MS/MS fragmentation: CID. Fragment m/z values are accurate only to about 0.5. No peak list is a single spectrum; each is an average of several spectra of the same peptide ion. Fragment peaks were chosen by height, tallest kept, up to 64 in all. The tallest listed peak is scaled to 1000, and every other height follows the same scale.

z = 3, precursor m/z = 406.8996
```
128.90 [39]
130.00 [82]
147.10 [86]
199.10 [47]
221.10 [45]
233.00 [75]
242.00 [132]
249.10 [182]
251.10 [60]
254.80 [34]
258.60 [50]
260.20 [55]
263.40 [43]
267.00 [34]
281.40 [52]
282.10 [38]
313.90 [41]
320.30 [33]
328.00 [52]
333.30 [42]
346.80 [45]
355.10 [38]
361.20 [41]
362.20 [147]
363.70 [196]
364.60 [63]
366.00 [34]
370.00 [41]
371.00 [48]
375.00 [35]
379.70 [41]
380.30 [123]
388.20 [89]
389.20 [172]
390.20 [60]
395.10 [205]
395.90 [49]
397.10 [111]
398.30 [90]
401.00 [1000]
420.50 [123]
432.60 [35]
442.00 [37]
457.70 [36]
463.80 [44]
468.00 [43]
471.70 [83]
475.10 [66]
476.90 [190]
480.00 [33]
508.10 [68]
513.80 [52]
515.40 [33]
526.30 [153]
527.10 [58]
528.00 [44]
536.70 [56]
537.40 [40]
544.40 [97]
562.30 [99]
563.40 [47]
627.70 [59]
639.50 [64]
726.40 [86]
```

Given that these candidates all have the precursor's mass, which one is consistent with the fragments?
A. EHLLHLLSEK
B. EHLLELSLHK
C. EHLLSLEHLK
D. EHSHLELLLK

The answer is EHLLSLEHLK, option C.

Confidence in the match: 99%
Fragment annotation: 130.00 -> y1-NH3 | 147.10 -> y1 | 249.10 -> b2-H2O | 260.20 -> y2 | 267.00 -> b2 | 362.20 -> b3-H2O | 363.70 -> y6++ | 380.30 -> b3 or y3-NH3 | 397.10 -> y3 | 401.00 -> precursor-H2O+++ | 420.50 -> y7++ | 476.90 -> y8++ | 526.30 -> y4 | 562.30 -> b5-H2O | 563.40 -> b5-H2O isotope | 639.50 -> y5 | 726.40 -> y6